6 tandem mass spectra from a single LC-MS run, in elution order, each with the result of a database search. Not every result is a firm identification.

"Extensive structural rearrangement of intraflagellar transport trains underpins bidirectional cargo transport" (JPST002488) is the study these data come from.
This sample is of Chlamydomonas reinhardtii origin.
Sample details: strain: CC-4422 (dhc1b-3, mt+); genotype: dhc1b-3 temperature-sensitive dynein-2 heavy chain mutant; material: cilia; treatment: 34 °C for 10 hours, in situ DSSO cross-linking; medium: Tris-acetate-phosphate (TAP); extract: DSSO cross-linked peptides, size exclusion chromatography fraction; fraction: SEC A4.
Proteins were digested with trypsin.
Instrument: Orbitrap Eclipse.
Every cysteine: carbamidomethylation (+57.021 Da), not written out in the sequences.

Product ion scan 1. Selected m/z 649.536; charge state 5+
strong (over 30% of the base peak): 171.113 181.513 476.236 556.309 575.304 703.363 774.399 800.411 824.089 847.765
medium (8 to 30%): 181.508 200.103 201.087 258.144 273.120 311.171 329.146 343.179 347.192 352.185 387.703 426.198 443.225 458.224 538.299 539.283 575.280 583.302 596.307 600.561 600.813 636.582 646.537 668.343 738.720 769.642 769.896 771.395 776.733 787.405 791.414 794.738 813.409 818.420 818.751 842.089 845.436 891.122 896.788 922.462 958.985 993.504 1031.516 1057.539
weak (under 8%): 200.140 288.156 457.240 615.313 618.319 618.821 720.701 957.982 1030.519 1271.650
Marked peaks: 347.192: y3 +AEK | 476.236: y4 +E | 575.304: y5 +V | 288.156: y5 2+ | 703.363: y6 +Q | 352.185: y6 2+ | 387.703: y7 2+ +A | 845.436: y8 +A | 1030.519: y10 +NA | 1057.539: y20 2+ | 896.788: y25 3+ | 171.113: b2 +VA | 258.144: b3 +S | 443.225: b5 +AN | 556.309: b6 +I | 1031.516: b10 | 738.720: b21 3+ | 776.733: b22 3+ +N | 800.411: b23 3+ +A | 824.089: b24 3+ +A | 847.765: b25 3+ +A | 458.224: y4-H2O | 343.179: y6-H2O 2+ | 311.171: b4-H2O | 426.198: b5-NH3 | 538.299: b6-H2O | 539.283: b6-NH3 | 200.103: int. AQ | 201.087: int. AE | 273.120: int. SAN | 329.146: int. AEQ
Candidate sequences:
#1 VASANIFAEQVGVEKEKVNAENAAAQVEAEK (0.99)
Bonds covered: 14 of 30
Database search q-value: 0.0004
Measured neutral mass: 3242.644 Da

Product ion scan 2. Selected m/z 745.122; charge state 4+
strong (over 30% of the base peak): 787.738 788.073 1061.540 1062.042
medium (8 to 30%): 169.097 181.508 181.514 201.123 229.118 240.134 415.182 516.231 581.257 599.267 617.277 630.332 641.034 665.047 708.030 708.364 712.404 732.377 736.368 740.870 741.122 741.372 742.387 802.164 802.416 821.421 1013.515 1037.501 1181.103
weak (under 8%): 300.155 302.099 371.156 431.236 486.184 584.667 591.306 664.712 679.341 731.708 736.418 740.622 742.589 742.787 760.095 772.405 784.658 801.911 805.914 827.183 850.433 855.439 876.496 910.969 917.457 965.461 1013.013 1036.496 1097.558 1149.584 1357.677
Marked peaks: 850.433: y8 | 965.461: y9 +D | 1036.496: y10 +A | 1149.584: y11 +L | 1357.677: y13 +AH | 679.341: y13 2+ | 910.969: y17 2+ | 1013.013: y19 2+ +GF | 1061.540: y20 2+ +P | 708.030: y20 3+ | 731.708: y21 3+ +A | 1181.103: y23 2+ +PA | 787.738: y23 3+ | 821.421: y24 3+ +T | 229.118: b2 +LD | 300.155: b3 +A | 415.182: b4 +D | 516.231: b5 +T | 617.277: b6 +T | 599.267: b6-H2O | 201.123: a2 | 740.622: precursor-H2O 4+ | 740.870: precursor-NH3 4+ | 240.134: int. PAA | 302.099: int. DAD | 708.364: y20 3+ isotope | 741.122: precursor-NH3 4+ isotope | 741.372: precursor-NH3 4+ 2nd isotope | 788.073: y23 3+ isotope | 1013.515: y19 2+ isotope | 1037.501: y10 isotope | 1062.042: y20 2+ isotope
Candidate sequences:
#1 LDADTTPAAPGFNVHIAHLADSGSLDMIK (0.99)
Bonds covered: 14 of 28
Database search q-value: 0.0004
Measured neutral mass: 2976.459 Da

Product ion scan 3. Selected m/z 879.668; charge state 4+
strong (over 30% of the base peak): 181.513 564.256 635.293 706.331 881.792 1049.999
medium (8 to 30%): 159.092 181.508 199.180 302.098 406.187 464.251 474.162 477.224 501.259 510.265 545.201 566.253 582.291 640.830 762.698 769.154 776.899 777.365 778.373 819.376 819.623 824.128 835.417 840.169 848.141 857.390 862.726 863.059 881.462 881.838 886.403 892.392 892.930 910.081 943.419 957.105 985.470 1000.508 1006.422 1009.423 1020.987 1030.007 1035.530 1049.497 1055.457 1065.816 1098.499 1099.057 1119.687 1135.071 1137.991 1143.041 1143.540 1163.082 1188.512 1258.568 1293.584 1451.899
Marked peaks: 406.187: y3 +ACR | 477.224: y4 +A | 564.256: y5 +S | 635.293: y6 +A | 706.331: y7 +A | 777.365: y8 +A | 892.392: y9 +D | 199.180: a2 | 302.098: int. DDA | 464.251: int. PPPTA | 474.162: int. GWDD | 159.092: immonium W | 778.373: y8 isotope
Candidate sequences:
#1 LLPPPTAPPSTATYVCADRWAGWDDAAASAACR (0.60)
Measured neutral mass: 3514.643 Da

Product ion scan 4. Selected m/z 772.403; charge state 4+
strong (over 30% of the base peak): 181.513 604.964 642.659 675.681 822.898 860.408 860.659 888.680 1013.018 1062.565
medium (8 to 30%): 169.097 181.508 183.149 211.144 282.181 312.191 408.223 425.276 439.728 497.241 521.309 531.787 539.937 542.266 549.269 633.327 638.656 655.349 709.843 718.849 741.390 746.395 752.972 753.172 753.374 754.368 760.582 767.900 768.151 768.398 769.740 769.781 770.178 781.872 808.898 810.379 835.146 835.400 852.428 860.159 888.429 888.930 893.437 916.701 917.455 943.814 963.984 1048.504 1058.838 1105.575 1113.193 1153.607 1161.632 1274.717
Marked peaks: 408.223: y3 +FNK | 521.309: y4 +I | 852.428: y7 +AME | 1062.565: y9 +PI | 531.787: y9 2+ | 1161.632: y10 +V | 1274.717: y11 +L | 741.390: b7 | 439.728: b8 2+ +H | 497.241: b9 2+ +D | 718.849: b13 2+ | 754.368: b14 2+ +A | 822.898: b15 2+ +H | 604.964: b17 3+ +PA | 642.659: b18 3+ +L | 1013.018: b19 2+ +V | 675.681: b19 3+ | 1153.607: b22 2+ +PIA | 633.327: y5-NH3 | 835.400: y7-NH3 | 709.843: b13-H2O 2+ | 767.900: precursor-H2O 4+ | 768.151: precursor-NH3 4+ | 169.097: int. PA | 183.149: int. PI-CO | 211.144: int. PI | 282.181: int. PAL | 542.266: int. PIAME | 655.349: int. PIAMEI | 768.398: precursor-NH3 4+ isotope
Candidate sequences:
#1 EREVVAGHDGTWVAHPALVPIAMEIFNK (0.90)
Bonds covered: 13 of 27
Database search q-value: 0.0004
Measured neutral mass: 3085.583 Da

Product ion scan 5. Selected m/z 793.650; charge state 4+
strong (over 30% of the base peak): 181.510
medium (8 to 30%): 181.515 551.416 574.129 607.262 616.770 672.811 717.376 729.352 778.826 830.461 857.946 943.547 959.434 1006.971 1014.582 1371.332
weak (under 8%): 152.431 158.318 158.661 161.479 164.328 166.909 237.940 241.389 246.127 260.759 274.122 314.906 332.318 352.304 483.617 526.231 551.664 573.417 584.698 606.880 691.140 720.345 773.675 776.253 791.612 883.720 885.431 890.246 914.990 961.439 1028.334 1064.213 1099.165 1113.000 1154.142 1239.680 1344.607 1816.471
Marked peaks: 717.376: y6 | 830.461: y7 +L | 943.547: y8 +L | 1014.582: y9 +A | 857.946: y16 2+ | 274.122: b2 +CI | 1344.607: b11 | 672.811: b11 2+ | 729.352: b12 2+ +L | 607.262: b10-H2O 2+ | 720.345: b12-H2O 2+ | 246.127: a2
Candidate sequences:
#1 CIEYKDTGTYILGGTDEIQALLDDQIVK (0.90)
Bonds covered: 7 of 27
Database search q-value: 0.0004
Measured neutral mass: 3170.571 Da

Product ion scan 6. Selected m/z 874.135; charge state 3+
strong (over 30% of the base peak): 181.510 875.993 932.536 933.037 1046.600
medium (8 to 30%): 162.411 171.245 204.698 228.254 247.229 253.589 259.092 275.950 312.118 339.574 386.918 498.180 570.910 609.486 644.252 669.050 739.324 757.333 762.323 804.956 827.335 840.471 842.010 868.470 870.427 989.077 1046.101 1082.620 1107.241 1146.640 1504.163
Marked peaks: 804.956: y14 2+ | 840.471: y15 2+ +A | 875.993: y16 2+ +A | 932.536: y17 2+ +I | 989.077: y18 2+ +I | 1046.101: y19 2+ +N | 644.252: b6 | 757.333: b7 +I | 870.427: b8 +I | 312.118: b3-H2O | 739.324: b7-H2O | 933.037: y17 2+ isotope | 1046.600: y19 2+ isotope
Candidate sequences:
#1 EAEEANIIAAQVQQELDKALPALR (0.90)
Bonds covered: 6 of 23
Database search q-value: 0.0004
Measured neutral mass: 2619.383 Da